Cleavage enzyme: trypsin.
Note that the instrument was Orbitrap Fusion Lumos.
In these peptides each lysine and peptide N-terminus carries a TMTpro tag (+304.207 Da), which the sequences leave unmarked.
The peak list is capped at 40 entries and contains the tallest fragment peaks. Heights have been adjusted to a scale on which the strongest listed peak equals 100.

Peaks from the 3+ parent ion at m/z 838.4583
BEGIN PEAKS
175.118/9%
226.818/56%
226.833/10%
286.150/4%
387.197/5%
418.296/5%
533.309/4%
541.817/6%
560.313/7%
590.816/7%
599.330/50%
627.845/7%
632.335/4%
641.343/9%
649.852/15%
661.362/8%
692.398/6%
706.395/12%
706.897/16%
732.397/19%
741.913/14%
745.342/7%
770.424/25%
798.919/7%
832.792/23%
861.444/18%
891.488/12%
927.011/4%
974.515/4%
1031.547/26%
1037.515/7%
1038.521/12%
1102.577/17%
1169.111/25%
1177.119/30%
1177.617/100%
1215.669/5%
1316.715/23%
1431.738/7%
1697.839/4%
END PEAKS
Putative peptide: IIREHEDTLAGIEATGVTQR
Confidence: 0.99
PTMs: only the fixed ones | Calculated monoisotopic mass: 2512.3570 Da | Share of listed intensity explained: 53% | Bonds covered: 13 of 19 | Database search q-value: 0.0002 | Stretches of unproven order: I2-E4, H5-E6, G16-Q19
Annotation:
175.118 → y1
560.313 → y5
661.362 → y6
732.397 → y7
861.444 → y8
974.515 → y9
1031.547 → y10
1102.577 → y11
1215.669 → y12
1316.715 → y13
1431.738 → y14
1697.839 → y16
418.296 → b1
541.817 → b6++
599.330 → b7++
649.852 → b8++
706.395 → b9++
741.913 → b10++
770.424 → b11++
891.488 → b13++
927.011 → b14++
286.150 → y2-NH3
387.197 → y3-NH3
533.309 → b6-NH3++
590.816 → b7-NH3++
641.343 → b8-NH3++
706.897 → b9++ isotope